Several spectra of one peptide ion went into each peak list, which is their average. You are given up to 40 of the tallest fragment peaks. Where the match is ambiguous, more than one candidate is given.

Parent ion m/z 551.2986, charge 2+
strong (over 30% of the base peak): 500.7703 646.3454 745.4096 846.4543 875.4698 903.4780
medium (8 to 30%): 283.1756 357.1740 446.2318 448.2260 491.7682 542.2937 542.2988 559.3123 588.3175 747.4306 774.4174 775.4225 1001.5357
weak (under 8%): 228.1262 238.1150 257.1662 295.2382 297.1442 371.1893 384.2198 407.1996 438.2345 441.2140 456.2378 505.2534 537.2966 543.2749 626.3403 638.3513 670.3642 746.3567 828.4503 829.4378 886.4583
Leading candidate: TPGTVSLAEAR
Posterior probability: 99%
Molecular formula: C46H80N14O17; Theoretical neutral mass: 1100.5826 Da; Share of listed intensity explained: 68%; Stretches of unproven order: A8-R11
Fragment ions: b_3-H2O = 238.12, b_4 = 357.17, b_5-H2O = 438.23, y_4 = 446.23, b_5 = 456.24, y_10-H2O++ = 491.77, y_10++ = 500.77, precursor-H2O++ = 542.29, b_6 = 543.27, y_5 = 559.31, b_7-H2O = 638.35, y_6 = 646.35, y_7 = 745.41, y_8-H2O = 828.45, y_8-NH3 = 829.44, y_8 = 846.45, y_9-NH3 = 886.46, y_9 = 903.48

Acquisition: Sample organism: Zea mays. Fragment ions were generated by CID.